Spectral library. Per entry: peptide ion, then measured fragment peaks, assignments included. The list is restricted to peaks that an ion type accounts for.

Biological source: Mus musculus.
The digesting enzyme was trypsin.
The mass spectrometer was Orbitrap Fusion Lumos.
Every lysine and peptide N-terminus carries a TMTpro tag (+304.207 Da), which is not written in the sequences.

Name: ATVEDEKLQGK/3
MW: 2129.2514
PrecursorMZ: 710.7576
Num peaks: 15
305.213 100 tag ion
348.255 46 a1+
376.250 59 b1+
451.318 74 y1+
477.297 38 b2+
508.339 83 y2+
548.371 22 a3+
576.365 19 b3+
636.397 41 y3+
749.481 39 y4+
820.434 58 b5+
1181.779 21 y5+
1310.822 33 y6+
1381.779 15 b7+
1494.860 14 b8+
P(correct): 99%

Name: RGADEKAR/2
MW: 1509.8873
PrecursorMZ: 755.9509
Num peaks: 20
112.087 4 immonium R-NH3
157.108 4 y1-H2O+
175.119 36 y1+
246.156 12 y2+
305.214 5 tag ion
461.316 23 b1+
589.375 4 b3+
678.459 19 y3+
687.375 14 b4-NH3+
704.401 100 b4+
746.946 62 precursor-H2O++
789.488 6 y4-H2O+
805.448 5 a5+
807.500 91 y4+
833.442 13 b5+
905.502 6 y5-NH3+
922.528 5 y5+
993.565 7 y6+
1033.564 5 y7-NH3+
1050.585 40 y7+
P(correct): 99%

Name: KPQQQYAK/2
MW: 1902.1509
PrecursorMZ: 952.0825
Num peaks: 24
226.117 5 internal PQ
305.213 23 tag ion
354.176 5 internal PQQ
451.318 31 y1+
522.356 17 y2+
645.297 4 internal PQQQY
685.419 16 y3+
691.405 4 b6++
709.519 20 a1+
716.332 3 internal PQQQYA
737.515 100 b1+
796.452 3 y4-NH3+
813.474 9 y4+
924.507 3 y5-NH3+
941.533 7 y5+
943.571 4 precursor-NH3++
962.624 8 b3+
1090.683 9 b4+
1149.621 4 y7-NH3+
1166.646 81 y7+
1218.741 11 b5+
1353.817 4 a6+
1381.804 6 b6+
1452.843 8 b7+
P(correct): 99%

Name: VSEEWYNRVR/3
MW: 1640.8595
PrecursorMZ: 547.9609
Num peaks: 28
112.087 8 immonium R-NH3
136.076 29 immonium Y
159.091 81 immonium W
175.119 100 y1+
274.187 19 y2+
305.214 52 tag ion
346.124 8 internal SEE
404.283 39 b1+
413.261 9 y3-NH3+
438.727 9 y6-NH3++
473.304 11 b2-H2O+
491.315 29 b2+
527.305 53 y4-NH3+
544.330 15 y4+
592.364 11 a3+
620.357 65 b3+
690.367 85 y5-NH3+
707.393 13 y5+
749.399 96 b4+
876.446 54 y6-NH3+
893.473 95 y6+
935.482 17 b5+
1005.487 30 y7-NH3+
1022.516 52 y7+
1134.531 15 y8-NH3+
1221.562 78 y9-NH3+
1238.588 47 y9+
1368.687 29 b8+
P(correct): 99%